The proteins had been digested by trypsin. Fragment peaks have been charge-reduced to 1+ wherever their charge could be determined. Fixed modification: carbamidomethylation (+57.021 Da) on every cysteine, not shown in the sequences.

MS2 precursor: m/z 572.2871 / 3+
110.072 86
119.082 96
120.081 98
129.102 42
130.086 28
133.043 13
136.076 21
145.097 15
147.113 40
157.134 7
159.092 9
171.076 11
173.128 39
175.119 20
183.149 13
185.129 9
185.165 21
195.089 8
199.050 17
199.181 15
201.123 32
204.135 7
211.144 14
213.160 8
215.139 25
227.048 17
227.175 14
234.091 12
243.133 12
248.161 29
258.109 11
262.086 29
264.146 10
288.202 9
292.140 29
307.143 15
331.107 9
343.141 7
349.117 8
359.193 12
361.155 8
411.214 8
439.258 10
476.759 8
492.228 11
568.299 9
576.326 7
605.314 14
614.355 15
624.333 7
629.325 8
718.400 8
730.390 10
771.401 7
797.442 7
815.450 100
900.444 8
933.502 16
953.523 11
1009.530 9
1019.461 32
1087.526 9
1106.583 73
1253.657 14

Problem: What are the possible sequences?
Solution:
#1 TCSLFPGHPLLDETK | 0.99

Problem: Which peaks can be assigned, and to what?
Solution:
110.07,H immonium
120.08,F immonium
129.10,y1-H2O
130.09,y1-NH3
133.04,C(cam) immonium
147.11,y1
173.13,int SL-CO
183.15,int PL-CO
195.09,int GH
199.18,int LL-CO
201.12,int SL
211.14,int PL
227.18,int LL
234.09,a2
248.16,y2
262.09,b2
292.14,int PGH
331.11,b3-H2O
343.14,int CSL-H2O
349.12,b3
359.19,y3-H2O
361.16,int CSL
439.26,int PLLD
476.76,y8++
492.23,y4
568.30,int PLLDE
605.31,y5
718.40,y6
797.44,y7-H2O
815.45,y7
1009.53,y9
1106.58,y10
1253.66,y11